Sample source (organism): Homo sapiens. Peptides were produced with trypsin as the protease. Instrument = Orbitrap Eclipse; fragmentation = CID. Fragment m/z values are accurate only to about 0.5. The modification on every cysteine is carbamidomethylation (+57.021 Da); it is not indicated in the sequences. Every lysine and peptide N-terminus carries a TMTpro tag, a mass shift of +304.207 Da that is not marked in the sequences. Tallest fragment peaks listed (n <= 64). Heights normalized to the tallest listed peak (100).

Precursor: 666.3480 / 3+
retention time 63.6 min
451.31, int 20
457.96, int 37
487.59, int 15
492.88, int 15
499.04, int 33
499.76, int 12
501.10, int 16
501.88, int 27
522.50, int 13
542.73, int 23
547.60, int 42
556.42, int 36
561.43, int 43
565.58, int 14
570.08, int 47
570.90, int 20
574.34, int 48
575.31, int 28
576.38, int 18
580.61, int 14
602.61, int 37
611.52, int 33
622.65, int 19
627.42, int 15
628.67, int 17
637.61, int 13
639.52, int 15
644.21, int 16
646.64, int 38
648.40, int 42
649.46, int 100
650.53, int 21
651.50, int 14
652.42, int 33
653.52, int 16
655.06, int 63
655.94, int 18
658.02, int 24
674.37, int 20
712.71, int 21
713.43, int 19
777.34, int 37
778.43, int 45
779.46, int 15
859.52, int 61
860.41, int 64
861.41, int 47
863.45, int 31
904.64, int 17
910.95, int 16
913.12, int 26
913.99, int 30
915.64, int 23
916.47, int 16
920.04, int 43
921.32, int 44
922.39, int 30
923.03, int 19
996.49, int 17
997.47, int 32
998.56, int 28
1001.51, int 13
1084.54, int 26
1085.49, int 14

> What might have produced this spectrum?
* TLEEHSHWVWNVR	95%

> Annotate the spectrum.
[(457.96, "b5^2"), (499.04, "y7^2"), (570.08, "b7^2"), (574.34, "y4"), (648.40, "b3"), (712.71, "b9^2"), (777.34, "b4"), (859.52, "y6"), (996.49, "y7"), (1001.51, "b6")]

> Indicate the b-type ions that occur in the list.
b3, b4, b5, b6, b7 and b9.

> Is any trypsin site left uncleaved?
Count: 0.

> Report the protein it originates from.
EARP and GARP complex-interacting protein 1 (EIPR1, Q53HC9), residues 267 to 279.